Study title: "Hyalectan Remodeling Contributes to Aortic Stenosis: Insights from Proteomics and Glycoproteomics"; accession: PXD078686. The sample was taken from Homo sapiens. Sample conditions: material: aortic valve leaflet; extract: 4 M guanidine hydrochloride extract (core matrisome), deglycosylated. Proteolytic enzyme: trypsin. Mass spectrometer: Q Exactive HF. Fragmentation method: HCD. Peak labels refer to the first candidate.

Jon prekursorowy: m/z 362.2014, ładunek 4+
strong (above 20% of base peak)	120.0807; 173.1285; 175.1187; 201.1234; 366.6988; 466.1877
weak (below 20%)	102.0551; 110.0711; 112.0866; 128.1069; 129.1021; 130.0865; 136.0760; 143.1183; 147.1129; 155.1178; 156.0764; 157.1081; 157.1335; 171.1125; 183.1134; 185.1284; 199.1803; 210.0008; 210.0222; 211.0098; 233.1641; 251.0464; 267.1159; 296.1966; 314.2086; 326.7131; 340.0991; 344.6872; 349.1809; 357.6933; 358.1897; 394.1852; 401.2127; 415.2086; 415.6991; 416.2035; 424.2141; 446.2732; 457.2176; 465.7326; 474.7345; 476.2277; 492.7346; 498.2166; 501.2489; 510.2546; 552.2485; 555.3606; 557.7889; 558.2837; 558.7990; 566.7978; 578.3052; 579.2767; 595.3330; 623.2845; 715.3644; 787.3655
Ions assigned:
175.1187 y(1)
595.3330 y(4)
366.6988 y(5)++
424.2141 y(6)++
474.7345 y(7)++
510.2546 y(8)++
566.7978 y(9)++
201.1234 b(2)
314.2086 b(3)
558.2837 b(10)++
157.1081 y(1)-H2O
578.3052 y(4)-NH3
715.3644 y(5)-NH3
358.1897 y(5)-NH3++
415.2086 y(6)-H2O++
415.6991 y(6)-NH3++
465.7326 y(7)-H2O++
501.2489 y(8)-H2O++
557.7889 y(9)-H2O++
183.1134 b(2)-H2O
296.1966 b(3)-H2O
173.1285 a(2)
357.6933 precursor-H2O++++
157.1335 internal-IA-CO
185.1284 internal-IA
110.0711 imm. H
112.0866 imm. R-NH3
136.0760 imm. Y
Peptide matches: {"LSIIATDHTYRR": "firm, 99%"}
Calculated mass: 1444.7787 Da | Cleavages seen: 9 of 11 | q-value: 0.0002 | Precursor neutral mass: 1444.776 Da | Residues the ladder does not order: L1-S2, T9-Y10